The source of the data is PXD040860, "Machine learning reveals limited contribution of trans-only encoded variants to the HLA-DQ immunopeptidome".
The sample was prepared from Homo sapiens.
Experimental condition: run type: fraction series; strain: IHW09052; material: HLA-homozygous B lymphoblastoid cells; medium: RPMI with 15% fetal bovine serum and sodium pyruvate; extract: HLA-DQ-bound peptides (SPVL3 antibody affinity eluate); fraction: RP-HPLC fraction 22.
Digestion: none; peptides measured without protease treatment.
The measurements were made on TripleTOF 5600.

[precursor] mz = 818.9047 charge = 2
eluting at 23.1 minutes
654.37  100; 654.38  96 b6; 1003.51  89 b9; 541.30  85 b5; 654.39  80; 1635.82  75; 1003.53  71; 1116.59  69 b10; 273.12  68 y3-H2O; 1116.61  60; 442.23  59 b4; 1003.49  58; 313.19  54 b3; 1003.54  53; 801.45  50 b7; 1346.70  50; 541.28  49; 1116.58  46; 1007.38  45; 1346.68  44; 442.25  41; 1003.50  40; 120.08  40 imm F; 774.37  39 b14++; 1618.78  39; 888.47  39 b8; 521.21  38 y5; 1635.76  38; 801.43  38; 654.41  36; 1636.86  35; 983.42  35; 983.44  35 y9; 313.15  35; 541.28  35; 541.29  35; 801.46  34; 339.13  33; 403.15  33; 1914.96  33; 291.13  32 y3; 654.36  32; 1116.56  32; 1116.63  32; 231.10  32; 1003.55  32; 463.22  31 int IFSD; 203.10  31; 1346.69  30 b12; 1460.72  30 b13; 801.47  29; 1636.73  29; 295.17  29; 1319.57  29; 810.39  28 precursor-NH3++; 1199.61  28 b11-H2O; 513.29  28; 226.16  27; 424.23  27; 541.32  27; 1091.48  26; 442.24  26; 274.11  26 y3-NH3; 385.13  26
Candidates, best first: {"SPKEVIFSDITENSA": "confident, 99%"}
Chemical formula: C71H113N17O27
Monoisotopic mass: 1635.7992 Da
Precursor mass error: -2.6 ppm
Cleavages seen: 11 of 14
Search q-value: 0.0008
Protein match: Tenascin (TNC, P24821)
Location: 1712-1726